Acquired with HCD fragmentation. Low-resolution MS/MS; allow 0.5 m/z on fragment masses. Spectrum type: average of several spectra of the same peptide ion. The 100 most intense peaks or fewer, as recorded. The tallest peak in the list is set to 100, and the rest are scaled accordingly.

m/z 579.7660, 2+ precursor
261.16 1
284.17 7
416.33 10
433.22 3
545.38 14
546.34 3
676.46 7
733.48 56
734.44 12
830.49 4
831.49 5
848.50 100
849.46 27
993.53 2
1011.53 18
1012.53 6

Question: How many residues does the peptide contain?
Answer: It contains 9 residues.

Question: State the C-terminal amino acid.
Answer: Arginine (R).

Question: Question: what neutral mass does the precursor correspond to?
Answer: Mass (neutral) 1157.517 Da, computed as (m/z − 1.00728) × 2.

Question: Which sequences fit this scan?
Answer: FYDGMEIQR, probability 99%

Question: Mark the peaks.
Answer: [(416.33, "y_3"), (545.38, "y_4"), (546.34, "y_4 isotope"), (676.46, "y_5"), (733.48, "y_6"), (734.44, "y_6 isotope"), (830.49, "y_7-18"), (831.49, "y_7-17"), (848.50, "y_7"), (849.46, "y_7 isotope"), (993.53, "y_8-18"), (1011.53, "y_8"), (1012.53, "y_8 isotope")]

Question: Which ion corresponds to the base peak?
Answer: m/z 848.50, ion y_7, the last 7 residues (DGMEIQR), charge 1+.